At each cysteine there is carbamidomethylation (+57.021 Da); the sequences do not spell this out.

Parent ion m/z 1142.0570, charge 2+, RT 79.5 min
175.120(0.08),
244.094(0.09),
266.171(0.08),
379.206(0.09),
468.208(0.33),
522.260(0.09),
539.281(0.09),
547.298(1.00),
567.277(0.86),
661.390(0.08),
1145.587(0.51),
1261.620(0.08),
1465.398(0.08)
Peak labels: [(175.120, "y1 +R"), (379.206, "y3 +GF"), (547.298, "y5 +PA"), (1145.587, "y11"), (468.208, "b4"), (567.277, "b5 +V"), (539.281, "a5"), (244.094, "internal-EN")]
Putative peptide: (pyro)-QLENVLDDLDPESATLPAGFR
ID confidence: fairly high
Other candidates: nothing close
Modified residues: cyclisation to pyroglutamate on the N-terminus | Monoisotopic mass: 2282.1067 Da | Mass error: -3.2 ppm | Matched intensity: 88% | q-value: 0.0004 | Organism: Mus musculus | Order not fixed by the main ion series: Q1-N4, L6-D10, P11-L16, P17-A18, G19-F20

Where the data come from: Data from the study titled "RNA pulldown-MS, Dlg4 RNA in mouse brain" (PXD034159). Sample source (organism): Mus musculus. Recorded for this sample: material: brain lysate; extract: RNA pulldown eluate (biotin elution). The digest was prepared with trypsin. Spectra were acquired on Q Exactive HF.